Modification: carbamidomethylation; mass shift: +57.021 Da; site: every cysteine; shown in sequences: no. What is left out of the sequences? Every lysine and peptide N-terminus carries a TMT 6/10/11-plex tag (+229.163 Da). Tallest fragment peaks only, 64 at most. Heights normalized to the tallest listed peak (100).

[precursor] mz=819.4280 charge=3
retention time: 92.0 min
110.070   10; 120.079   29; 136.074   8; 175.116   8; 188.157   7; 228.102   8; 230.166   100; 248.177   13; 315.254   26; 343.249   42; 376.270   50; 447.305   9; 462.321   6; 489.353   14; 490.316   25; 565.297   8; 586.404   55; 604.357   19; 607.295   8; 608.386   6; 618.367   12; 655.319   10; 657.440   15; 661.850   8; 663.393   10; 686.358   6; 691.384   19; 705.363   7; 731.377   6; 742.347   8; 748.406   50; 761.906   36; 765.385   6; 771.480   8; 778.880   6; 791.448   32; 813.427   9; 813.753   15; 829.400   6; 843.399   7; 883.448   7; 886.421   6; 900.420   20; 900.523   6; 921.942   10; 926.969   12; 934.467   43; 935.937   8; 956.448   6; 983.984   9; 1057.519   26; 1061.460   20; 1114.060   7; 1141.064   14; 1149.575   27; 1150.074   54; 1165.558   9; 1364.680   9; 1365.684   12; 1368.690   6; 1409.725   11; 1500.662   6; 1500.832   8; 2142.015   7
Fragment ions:
immonium F: 120.079
whole tag: 230.166
a_1: 315.254
b_1: 343.249
y_1: 376.270
a_2: 462.321
y_2: 489.353
b_2: 490.316
y_3: 586.404
b_3: 604.357
y_4: 657.440
y_10^2: 661.850
a_4: 663.393
b_4: 691.384
y_11^2: 705.363
b_5-NH3: 731.377
b_5: 748.406
y_12^2: 761.906
y_5: 771.480
prec-H2O^3: 813.427
prec-NH3^3: 813.753
y_15^2: 883.448
y_6: 900.523
y_16^2: 926.969
b_7: 934.467
y_17^2: 983.984
y_18^2: 1057.519
y_11: 1409.725
Ranking:
1. IFNSGADLSGITEENAPLK and a sodium ion in place of a proton (+21.982 Da), position not fixed by the fragments [90%]
From protein: Alpha-1-antitrypsin 1-5 (Serpina1e, Q00898)
Taxon: Mus musculus
Precursor neutral mass: 2455.262 Da

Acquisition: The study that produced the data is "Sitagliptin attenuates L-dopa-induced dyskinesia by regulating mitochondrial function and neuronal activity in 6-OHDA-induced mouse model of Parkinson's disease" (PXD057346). The sample material stems from Mus musculus. Experimental condition: run type: fraction series; material: striatum; mixed conditions: vehicle + L-dopa and sitagliptin + L-dopa; fraction: fraction 01. Digestion of the proteins employed trypsin. Fragment spectra were generated by HCD and measured on Orbitrap Exploris 240.